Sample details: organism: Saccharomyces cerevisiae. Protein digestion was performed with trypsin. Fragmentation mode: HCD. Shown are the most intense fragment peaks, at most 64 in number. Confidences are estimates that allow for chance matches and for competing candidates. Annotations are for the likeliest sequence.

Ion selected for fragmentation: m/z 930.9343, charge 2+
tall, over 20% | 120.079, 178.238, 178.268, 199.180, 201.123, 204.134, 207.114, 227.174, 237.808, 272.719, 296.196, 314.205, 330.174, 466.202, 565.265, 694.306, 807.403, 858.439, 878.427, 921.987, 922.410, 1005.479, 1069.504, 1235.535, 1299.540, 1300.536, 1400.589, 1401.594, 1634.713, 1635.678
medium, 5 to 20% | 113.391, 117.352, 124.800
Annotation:
m/z 204.134: y(2)
m/z 466.202: y(4)
m/z 565.265: y(5)
m/z 694.306: y(6)
m/z 807.403: y(7)
m/z 922.410: y(8)
m/z 1069.504: y(9)
m/z 1299.540: y(11)
m/z 1400.589: y(12)
m/z 1634.713: y(14)
m/z 227.174: b(2)
m/z 314.205: b(3)
m/z 1235.535: y(11)-64
m/z 296.196: b(3)-18
m/z 199.180: a(2)
m/z 201.123: int. LS
m/z 120.079: imm F
m/z 1300.536: y(11) 13C
m/z 1401.594: y(12) 13C
Candidate sequences:
1. LLSFTDDFDLEVM[Oxidation]DGK	99%
Modified residues: oxidation on M13
Molecular formula: C82H125N17O30S
Theoretical neutral mass: 1859.8499 Da
Intensity explained: 68%
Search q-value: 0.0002
Order not fixed by the main ion series: M13-D14, G15-K16